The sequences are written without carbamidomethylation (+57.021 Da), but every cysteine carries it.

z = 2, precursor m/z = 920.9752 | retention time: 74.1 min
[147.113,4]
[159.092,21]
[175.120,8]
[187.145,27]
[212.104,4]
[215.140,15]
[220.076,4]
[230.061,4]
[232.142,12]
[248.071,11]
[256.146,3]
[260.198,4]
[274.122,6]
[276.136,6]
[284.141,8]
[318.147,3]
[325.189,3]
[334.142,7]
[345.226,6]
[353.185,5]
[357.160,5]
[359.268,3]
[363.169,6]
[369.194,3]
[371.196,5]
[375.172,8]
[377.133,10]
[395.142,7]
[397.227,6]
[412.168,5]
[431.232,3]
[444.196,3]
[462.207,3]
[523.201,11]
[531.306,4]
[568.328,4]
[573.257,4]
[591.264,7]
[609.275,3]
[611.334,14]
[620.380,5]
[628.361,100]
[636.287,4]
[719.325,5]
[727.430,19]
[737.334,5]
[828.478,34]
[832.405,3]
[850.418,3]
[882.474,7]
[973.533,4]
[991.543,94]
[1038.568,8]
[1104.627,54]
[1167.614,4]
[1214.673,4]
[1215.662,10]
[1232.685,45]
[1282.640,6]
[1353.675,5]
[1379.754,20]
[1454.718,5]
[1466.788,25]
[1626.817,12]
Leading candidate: TLCSFQIYTVPWLGR
Estimated confidence: confident
Competing matches: nothing close
Formula: C86H129N21O22S; Theoretical neutral mass: 1839.9342 Da; Explained intensity: 86%; Cleavages seen: 13 of 14; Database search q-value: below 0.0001; Organism: Zalophus californianus; Residues whose order the peaks leave open: T1-L2
Fragment assignments:
| m/z | ion |
|---|---|
| 159.092 | immonium W |
| 175.120 | y1 |
| 187.145 | a2 |
| 215.140 | b2 |
| 220.076 | internal CS-CO |
| 230.061 | internal CS-H2O |
| 232.142 | y2 |
| 248.071 | internal CS |
| 256.146 | internal PW-CO |
| 274.122 | internal LC |
| 276.136 | internal FQ |
| 284.141 | internal PW |
| 345.226 | y3 |
| 357.160 | b3-H2O |
| 363.169 | internal SFQ |
| 375.172 | b3 |
| 377.133 | internal CSF-H2O |
| 395.142 | internal CSF |
| 397.227 | internal PWL |
| 444.196 | b4-H2O |
| 462.207 | b4 |
| 523.201 | internal CSFQ |
| 531.306 | y4 |
| 591.264 | b5-H2O |
| 609.275 | b5 |
| 611.334 | y5-NH3 |
| 628.361 | y5 |
| 719.325 | b6-H2O |
| 727.430 | y6 |
| 737.334 | b6 |
| 828.478 | y7 |
| 832.405 | b7-H2O |
| 850.418 | b7 |
| 973.533 | y8-H2O |
| 991.543 | y8 |
| 1104.627 | y9 |
| 1214.673 | y10-H2O |
| 1215.662 | y10-NH3 |
| 1232.685 | y10 |
| 1379.754 | y11 |
| 1466.788 | y12 |
| 1626.817 | y13 |

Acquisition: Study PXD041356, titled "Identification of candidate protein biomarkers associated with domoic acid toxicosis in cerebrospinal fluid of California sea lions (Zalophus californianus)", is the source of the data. The sample was sourced from Zalophus californianus. Experimental condition: material: cerebrospinal fluid; setting: stranded animals in rehabilitation, collected post-mortem. Digestion: trypsin. Data were collected on Orbitrap Fusion Lumos.